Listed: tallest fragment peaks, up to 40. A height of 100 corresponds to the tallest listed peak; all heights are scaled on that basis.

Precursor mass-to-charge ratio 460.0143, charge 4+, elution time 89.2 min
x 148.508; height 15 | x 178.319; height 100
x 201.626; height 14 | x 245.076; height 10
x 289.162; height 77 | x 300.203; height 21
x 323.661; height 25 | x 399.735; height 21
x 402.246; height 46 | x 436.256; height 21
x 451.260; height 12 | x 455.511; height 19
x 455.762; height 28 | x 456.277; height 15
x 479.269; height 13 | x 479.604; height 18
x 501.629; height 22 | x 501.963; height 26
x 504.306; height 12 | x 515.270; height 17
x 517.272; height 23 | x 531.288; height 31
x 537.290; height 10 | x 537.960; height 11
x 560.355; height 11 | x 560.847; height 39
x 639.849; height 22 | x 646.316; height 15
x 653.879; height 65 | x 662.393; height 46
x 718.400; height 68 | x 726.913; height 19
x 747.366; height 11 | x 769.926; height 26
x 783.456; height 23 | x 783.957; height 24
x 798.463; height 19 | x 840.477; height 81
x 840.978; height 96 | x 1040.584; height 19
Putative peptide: KGPLFTHLLLADEINR (uncertain, 50%) / KGPIFTHLLLADEINR (uncertain, 50%)
Neutral mass: 1836.028 Da
Fragment annotation under the best match: 201.63 -> y(3)^2 | 245.08 -> int DE | 289.16 -> y(2) | 300.20 -> c(3) | 323.66 -> y(5)^2 | 399.74 -> c(7)^2 | 402.25 -> y(3) | 436.26 -> b(12)^3 | 455.51 -> precursor-H2O^4 | 455.76 -> precursor-NH3^4 | 456.28 -> c(8)^2 | 479.27 -> b(13)^3 | 479.60 -> b(13)^3+i | 504.31 -> b(9)^2 | 515.27 -> z(4) | 531.29 -> y(4) | 560.36 -> c(5) | 560.85 -> b(10)^2 | 639.85 -> z(11)^2 | 646.32 -> y(5) | 653.88 -> b(12)^2 | 662.39 -> c(12)^2 | 718.40 -> b(13)^2 | 726.91 -> c(13)^2 | 769.93 -> z(13)^2 | 783.46 -> c(14)^2 | 783.96 -> c(14)^2+i | 798.46 -> c(7) | 840.48 -> c(15)^2 | 840.98 -> c(15)^2+i | 1040.58 -> z(9)

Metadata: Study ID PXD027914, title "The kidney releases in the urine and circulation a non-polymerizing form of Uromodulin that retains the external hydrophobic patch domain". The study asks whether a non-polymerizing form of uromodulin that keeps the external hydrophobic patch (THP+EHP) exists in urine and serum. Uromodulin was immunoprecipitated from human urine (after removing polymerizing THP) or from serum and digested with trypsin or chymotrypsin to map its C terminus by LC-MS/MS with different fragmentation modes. Conditions of this sample: organism: Homo sapiens; method: Orbitrap Fusion Lumos, trypsin digest, EThcD. Peptides were generated by digestion with trypsin. Peptide fragmentation: EThcD.